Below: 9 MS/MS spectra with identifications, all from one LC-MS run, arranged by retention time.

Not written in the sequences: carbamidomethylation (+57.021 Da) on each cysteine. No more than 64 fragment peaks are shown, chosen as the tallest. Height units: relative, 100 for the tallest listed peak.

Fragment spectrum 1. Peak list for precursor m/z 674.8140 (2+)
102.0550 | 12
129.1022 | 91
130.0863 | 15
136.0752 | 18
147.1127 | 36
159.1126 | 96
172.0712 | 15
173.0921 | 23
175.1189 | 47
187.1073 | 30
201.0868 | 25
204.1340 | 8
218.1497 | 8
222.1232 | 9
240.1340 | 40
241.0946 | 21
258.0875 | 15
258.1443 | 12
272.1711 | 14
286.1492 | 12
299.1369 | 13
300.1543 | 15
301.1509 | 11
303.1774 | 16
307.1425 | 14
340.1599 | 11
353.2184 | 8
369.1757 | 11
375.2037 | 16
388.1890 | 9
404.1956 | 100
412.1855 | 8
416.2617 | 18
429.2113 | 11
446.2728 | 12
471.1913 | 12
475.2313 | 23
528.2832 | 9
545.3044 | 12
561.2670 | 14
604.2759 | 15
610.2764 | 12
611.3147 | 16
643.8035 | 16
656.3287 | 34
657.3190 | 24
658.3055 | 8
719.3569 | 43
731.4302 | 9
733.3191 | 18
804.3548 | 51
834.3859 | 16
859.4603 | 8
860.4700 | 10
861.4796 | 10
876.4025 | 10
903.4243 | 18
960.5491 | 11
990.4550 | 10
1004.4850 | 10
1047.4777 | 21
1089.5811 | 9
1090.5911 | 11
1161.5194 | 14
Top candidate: AEGSGLDPATSSEK
Probability: 0.90
Theoretical neutral mass: 1347.6154 Da
Cleavages seen: 5 of 13
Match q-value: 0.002
Protein's organism: Homo sapiens
Order not shown by the fragments: A1-E2, G3-S4, G5-L6, P8-E13
Peak annotations:
129.1022 y1-H2O
719.3569 y7
147.1127 y1
201.0868 b2
173.0921 a2
834.3859 y8
130.0863 y1-NH3
258.1443 y2-H2O
102.0550 Imm-E
1004.4850 y10
Likely co-fragmented peptide: SVNGSVAEEAPCK (2+, m/z 674.31): b2 187.1073, b3 301.1509, y2 307.1425, y3 404.1956, y4 475.2313, y5 604.2759, y6 733.3191, y7 804.3548, y8 903.4243, y9 990.4550, y10 1047.4777, y11 1161.5194

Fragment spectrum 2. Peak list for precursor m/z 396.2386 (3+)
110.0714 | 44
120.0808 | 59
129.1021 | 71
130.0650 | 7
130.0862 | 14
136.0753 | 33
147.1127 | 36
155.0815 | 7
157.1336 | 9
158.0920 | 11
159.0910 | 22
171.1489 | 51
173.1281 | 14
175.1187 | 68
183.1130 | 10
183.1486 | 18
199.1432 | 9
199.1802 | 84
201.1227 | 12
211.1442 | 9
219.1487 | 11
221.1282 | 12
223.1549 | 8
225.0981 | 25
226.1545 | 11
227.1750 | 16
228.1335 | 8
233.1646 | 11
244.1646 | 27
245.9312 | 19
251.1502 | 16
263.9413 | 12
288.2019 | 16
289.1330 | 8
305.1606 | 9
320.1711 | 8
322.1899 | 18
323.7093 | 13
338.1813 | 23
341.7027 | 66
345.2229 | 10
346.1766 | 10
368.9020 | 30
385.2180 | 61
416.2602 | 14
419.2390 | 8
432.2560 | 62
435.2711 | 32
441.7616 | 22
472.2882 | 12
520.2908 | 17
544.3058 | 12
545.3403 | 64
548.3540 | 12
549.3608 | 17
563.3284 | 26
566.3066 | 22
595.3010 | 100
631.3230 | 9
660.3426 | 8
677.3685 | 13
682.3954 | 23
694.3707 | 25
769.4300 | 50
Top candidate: SKLPLQTIMR
Probability: 0.90
Theoretical neutral mass: 1185.6904 Da
Cleavages seen: 3 of 9
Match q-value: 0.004
Protein's organism: Homo sapiens
Order not shown by the fragments: S1-Q6, I8-M9
Peak annotations:
175.1187 y1
520.2908 y4
158.0920 y1-NH3
631.3230 y5-NH3
419.2390 y3
289.1330 y2-NH3

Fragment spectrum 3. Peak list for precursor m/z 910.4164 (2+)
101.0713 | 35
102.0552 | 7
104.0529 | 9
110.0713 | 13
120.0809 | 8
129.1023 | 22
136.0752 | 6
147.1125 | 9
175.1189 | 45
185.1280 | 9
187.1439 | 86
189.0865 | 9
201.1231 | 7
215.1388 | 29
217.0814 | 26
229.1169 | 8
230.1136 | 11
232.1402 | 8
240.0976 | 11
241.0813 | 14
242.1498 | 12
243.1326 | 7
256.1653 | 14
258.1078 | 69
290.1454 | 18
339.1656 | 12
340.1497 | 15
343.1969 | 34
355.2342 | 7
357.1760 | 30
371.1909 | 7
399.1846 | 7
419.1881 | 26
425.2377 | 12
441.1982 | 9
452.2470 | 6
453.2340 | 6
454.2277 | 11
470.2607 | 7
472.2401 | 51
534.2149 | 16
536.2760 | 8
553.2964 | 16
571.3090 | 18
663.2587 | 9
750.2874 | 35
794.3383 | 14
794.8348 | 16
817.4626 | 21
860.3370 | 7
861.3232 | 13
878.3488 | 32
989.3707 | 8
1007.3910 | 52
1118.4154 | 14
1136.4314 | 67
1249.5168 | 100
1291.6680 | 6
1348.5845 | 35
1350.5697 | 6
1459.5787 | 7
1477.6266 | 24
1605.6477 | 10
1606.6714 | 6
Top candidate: TIQEVLEEQSEDEDR
Probability: 0.99
Theoretical neutral mass: 1818.8119 Da
Cleavages seen: 13 of 14
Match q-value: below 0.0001
Protein's organism: Homo sapiens
Order not shown by the fragments: T1-I2
Peak annotations:
1249.5168 y10
187.1439 a2
258.1078 internal QE
1136.4314 y9
1007.3910 y8
472.2401 b4
175.1189 y1
1348.5845 y11
101.0713 Imm-Q
750.2874 y6
343.1969 b3
878.3488 y7
357.1760 internal QEV
215.1388 b2
419.1881 y3
217.0814 internal SE
1477.6266 y12
290.1454 y2
571.3090 b5
534.2149 y4
553.2964 b5-H2O
794.8348 y13-NH3(2+)
794.3383 y13-H2O(2+)
1118.4154 y9-H2O
861.3232 y7-NH3
242.1498 internal IQ
339.1656 internal QEV-H2O
230.1136 internal QE-CO
240.0976 internal QE-H2O
454.2277 b4-H2O
663.2587 y5
189.0865 internal SE-CO
989.3707 y8-H2O
229.1169 internal EV
860.3370 y7-H2O
371.1909 internal IQE
102.0552 Imm-E
243.1326 internal LE
201.1231 internal EV-CO
470.2607 internal IQEV

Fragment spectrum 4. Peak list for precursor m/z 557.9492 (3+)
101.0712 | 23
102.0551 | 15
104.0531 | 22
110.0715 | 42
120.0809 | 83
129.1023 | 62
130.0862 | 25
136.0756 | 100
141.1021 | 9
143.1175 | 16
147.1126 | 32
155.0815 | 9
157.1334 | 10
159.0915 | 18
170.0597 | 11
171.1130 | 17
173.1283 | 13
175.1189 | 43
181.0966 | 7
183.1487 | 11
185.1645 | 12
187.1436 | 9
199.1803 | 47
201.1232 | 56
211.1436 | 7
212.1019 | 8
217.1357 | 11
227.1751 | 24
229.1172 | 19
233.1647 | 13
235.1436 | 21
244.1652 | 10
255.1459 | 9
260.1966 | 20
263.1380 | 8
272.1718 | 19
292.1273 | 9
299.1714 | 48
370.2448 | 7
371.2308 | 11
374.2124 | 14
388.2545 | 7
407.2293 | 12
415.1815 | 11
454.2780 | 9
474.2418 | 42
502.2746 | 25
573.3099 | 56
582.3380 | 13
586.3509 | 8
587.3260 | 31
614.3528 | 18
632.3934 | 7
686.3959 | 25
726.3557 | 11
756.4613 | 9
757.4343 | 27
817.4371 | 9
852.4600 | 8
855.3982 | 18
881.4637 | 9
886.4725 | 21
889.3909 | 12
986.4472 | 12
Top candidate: KFMVGYEMLAQAQR
Probability: 0.99
Theoretical neutral mass: 1670.8273 Da
Cleavages seen: 7 of 13
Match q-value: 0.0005
Protein's organism: Homo sapiens
Order not shown by the fragments: K1-Y6, A12-Q13
Peak annotations:
136.0756 Imm-Y
120.0809 Imm-F
573.3099 y5
175.1189 y1
686.3959 y6
502.2746 y4
101.0712 Imm-Q
104.0531 Imm-M
855.3982 b7
102.0551 Imm-E
374.2124 y3
986.4472 b8
726.3557 b6
817.4371 y7

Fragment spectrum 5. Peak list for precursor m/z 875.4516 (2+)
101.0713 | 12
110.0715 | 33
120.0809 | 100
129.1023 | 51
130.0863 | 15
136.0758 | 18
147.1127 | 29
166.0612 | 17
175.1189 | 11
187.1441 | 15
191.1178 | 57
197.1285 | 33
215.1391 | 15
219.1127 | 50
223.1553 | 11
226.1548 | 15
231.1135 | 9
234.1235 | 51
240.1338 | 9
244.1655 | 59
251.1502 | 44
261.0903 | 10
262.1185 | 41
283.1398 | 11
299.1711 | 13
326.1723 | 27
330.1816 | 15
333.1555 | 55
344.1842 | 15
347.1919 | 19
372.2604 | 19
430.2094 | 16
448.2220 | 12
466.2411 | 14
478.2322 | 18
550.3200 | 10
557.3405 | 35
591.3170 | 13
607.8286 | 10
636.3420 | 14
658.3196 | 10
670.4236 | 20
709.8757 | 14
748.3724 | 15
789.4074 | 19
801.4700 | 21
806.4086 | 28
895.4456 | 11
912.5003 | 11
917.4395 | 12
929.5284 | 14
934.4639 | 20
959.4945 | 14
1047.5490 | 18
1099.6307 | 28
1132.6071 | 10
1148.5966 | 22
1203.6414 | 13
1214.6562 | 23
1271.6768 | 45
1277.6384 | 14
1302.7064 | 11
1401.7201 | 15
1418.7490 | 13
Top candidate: AFNFGNGLQMLGQKPK
Probability: 0.90
Theoretical neutral mass: 1748.9032 Da
Cleavages seen: 10 of 15
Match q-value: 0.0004
Protein's organism: Homo sapiens
Order not shown by the fragments: A1-F2, F4-N6, G7-L8, G12-Q13
Peak annotations:
120.0809 Imm-F
244.1655 y2
191.1178 a2
333.1555 b3
129.1023 y1-H2O
219.1127 b2
557.3405 y5
147.1127 y1
1099.6307 y10
801.4700 y7
670.4236 y6
372.2604 y3
430.2094 internal GLQM
130.0863 y1-NH3
226.1548 y2-H2O
929.5284 y8
299.1711 internal GLQ
101.0713 Imm-Q
912.5003 y8-NH3
550.3200 y10(2+)

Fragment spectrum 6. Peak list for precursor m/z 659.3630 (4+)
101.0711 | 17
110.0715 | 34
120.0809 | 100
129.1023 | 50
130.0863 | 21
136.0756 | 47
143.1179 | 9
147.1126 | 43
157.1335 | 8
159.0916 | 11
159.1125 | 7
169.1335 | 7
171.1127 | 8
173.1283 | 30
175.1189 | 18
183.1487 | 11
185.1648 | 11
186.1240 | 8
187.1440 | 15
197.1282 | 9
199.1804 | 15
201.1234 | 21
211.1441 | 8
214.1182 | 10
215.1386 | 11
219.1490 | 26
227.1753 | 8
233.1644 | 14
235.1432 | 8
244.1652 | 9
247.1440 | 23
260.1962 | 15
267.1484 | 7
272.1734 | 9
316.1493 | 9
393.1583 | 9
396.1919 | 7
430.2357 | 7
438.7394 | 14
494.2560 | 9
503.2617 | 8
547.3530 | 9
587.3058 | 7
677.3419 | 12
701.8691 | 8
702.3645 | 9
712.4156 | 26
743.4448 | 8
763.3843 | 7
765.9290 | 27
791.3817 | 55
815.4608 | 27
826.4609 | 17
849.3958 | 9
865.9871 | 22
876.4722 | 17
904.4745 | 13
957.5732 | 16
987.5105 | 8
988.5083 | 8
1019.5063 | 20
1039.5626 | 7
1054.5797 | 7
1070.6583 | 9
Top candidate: FFRPENITVSSRPSVEQLSSLIK
Probability: 0.90
Theoretical neutral mass: 2633.4177 Da
Cleavages seen: 8 of 22
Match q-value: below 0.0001
Protein's organism: Homo sapiens
Order not shown by the fragments: F1-E5, S10-S20
Peak annotations:
120.0809 Imm-F
791.3817 b6
129.1023 y1-H2O
147.1126 y1
815.4608 y15(2+)
765.9290 y14(2+)
865.9871 y16(2+)
130.0863 y1-NH3
876.4722 a7
101.0711 Imm-Q
260.1962 y2
187.1440 y3(2+)
904.4745 b7
677.3419 b5
316.1493 internal SVE
494.2560 b8-H2O(2+)
988.5083 b8-H2O 13C
987.5105 b8-H2O
503.2617 b8(2+)
763.3843 a6
587.3058 b10-H2O(2+)
267.1484 a2
396.1919 b6(2+)

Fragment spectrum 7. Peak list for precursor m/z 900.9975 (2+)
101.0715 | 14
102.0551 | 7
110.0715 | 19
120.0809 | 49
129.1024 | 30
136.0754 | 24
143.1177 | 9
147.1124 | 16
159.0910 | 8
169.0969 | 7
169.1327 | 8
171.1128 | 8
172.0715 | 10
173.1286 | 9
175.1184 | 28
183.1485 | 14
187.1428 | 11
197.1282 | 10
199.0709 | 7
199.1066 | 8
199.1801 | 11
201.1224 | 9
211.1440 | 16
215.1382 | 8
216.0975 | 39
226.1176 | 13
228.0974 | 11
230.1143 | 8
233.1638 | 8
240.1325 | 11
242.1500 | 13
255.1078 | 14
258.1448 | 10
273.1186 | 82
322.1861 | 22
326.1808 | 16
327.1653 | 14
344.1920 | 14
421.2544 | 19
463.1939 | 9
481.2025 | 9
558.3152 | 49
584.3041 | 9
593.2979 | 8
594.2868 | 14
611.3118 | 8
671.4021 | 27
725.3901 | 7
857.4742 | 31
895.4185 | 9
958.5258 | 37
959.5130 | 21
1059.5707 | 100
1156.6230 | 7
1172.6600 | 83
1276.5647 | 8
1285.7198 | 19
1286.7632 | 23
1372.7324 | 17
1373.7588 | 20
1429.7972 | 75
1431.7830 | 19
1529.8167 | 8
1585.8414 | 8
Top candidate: TNGVGSLITTWIHVFR
Probability: 0.99
Theoretical neutral mass: 1799.9683 Da
Cleavages seen: 12 of 15
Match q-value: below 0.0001
Protein's organism: Homo sapiens
Order not shown by the fragments: T1-N2, G5-L7
Peak annotations:
1059.5707 y8
1172.6600 y9
273.1186 b3
1429.7972 y12
120.0809 Imm-F
558.3152 y4
216.0975 b2
958.5258 y7
857.4742 y6
175.1184 y1
671.4021 y5
322.1861 y2
110.0715 Imm-H
421.2544 y3
255.1078 b3-H2O
187.1428 internal IT-CO
240.1325 internal GSL-H2O
172.0715 internal NG
258.1448 internal GSL
197.1282 internal IT-H2O
201.1224 internal SL
173.1286 internal SL-CO
611.3118 b7-H2O
159.0910 Imm-W
215.1382 internal IT
725.3901 b8-NH3
199.0709 b2-NH3

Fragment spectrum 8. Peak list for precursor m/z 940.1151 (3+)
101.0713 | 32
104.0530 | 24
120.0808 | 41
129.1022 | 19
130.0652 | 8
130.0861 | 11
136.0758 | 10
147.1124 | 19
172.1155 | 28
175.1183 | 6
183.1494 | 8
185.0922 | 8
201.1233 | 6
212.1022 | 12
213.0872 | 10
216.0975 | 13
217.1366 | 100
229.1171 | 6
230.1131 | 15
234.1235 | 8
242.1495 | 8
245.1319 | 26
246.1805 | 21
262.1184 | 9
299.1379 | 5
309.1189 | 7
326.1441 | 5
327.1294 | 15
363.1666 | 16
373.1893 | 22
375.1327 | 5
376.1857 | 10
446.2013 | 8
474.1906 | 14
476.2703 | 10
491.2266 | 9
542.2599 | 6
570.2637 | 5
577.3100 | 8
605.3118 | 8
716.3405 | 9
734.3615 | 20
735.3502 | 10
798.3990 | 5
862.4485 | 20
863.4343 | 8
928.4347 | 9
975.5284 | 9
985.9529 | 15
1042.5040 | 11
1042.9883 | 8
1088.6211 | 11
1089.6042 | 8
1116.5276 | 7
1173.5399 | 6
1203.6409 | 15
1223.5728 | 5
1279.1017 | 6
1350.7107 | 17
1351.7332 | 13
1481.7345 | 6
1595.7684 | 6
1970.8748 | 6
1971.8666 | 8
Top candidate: MIQTNFIDMENMFDLLKEETEVK
Probability: 0.99
Theoretical neutral mass: 2817.3275 Da
Cleavages seen: 17 of 22
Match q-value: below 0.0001
Protein's organism: Homo sapiens
Order not shown by the fragments: M1-I2, T4-F6, M9-E10, T20-E21
Peak annotations:
217.1366 a2
120.0808 Imm-F
101.0713 Imm-Q
245.1319 b2
104.0530 Imm-M
373.1893 b3
246.1805 y2
862.4485 y7
734.3615 y6
129.1022 y1-H2O
147.1124 y1
1350.7107 y11
363.1666 internal TNF
1203.6409 y10
985.9529 y16(2+)
230.1131 internal QT
216.0975 internal TN
212.1022 internal QT-H2O
1088.6211 y9
1042.5040 y17(2+)
130.0861 y1-NH3
476.2703 y4
376.1857 internal FID
735.3502 b6
928.4347 y15(2+)
262.1184 internal NF
975.5284 y8
716.3405 y6-H2O
491.2266 internal QTNF
242.1495 internal IQ
1042.9883 b17(2+)
234.1235 internal NF-CO
605.3118 y5
1971.8666 y16 13C
1595.7684 y13
1481.7345 y12
201.1233 internal ID-CO
1279.1017 y21-NH3(2+)
229.1171 internal ID
1970.8748 y16
798.3990 y13(2+)
570.2637 b5-H2O
1223.5728 y20(2+)
375.1327 internal MEN

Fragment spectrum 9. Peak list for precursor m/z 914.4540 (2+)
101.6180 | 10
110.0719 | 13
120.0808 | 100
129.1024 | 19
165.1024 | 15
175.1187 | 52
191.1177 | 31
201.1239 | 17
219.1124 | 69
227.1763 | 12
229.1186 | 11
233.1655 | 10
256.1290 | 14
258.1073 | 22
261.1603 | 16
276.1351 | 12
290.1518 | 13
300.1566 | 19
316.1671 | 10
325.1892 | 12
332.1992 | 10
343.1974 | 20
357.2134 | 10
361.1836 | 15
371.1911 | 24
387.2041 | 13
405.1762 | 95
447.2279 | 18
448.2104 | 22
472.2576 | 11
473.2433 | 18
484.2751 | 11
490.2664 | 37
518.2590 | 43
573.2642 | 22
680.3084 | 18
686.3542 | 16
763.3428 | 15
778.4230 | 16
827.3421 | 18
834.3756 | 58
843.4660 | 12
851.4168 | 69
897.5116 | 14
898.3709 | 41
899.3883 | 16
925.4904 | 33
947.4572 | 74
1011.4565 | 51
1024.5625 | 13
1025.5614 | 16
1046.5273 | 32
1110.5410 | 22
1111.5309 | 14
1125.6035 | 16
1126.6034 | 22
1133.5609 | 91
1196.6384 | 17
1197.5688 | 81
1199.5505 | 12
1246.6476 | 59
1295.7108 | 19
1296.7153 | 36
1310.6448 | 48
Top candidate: FAADIISVLAM[+15.9949]TMSGER
Probability: 0.95
Could also be: FAADIISVLAMTM[+15.9949]SGER (confidence 0.05)
Theoretical neutral mass: 1826.8907 Da
Cleavages seen: 13 of 16
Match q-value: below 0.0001
Protein's organism: Homo sapiens
Order not shown by the fragments: F1-A2, T12-M13, G15-E16
Peak annotations (best match):
120.0808 Imm-F
405.1762 b4
1133.5609 y11-CH4SO
1197.5688 y11
947.4572 y9-CH4SO
219.1124 b2
1246.6476 y12-CH4SO
834.3756 y8-CH4SO
175.1187 y1
1011.4565 y9
1310.6448 y12
518.2590 b5
898.3709 y8
490.2664 a5
1046.5273 y10-CH4SO
191.1177 a2
371.1911 internal AADI
1110.5410 y10
258.1073 internal AAD
448.2104 y4
300.1566 internal ADI
827.3421 y7
680.3084 y6
201.1239 internal IS
361.1836 y3
763.3428 y7-CH4SO
290.1518 b3
227.1763 internal II
229.1186 internal DI

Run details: The material is from Homo sapiens. The sample: strain: VCaP; material: prostate cancer cell line. The digest was prepared with trypsin. For these measurements the instrument was Q Exactive Plus and fragmentation was done by HCD.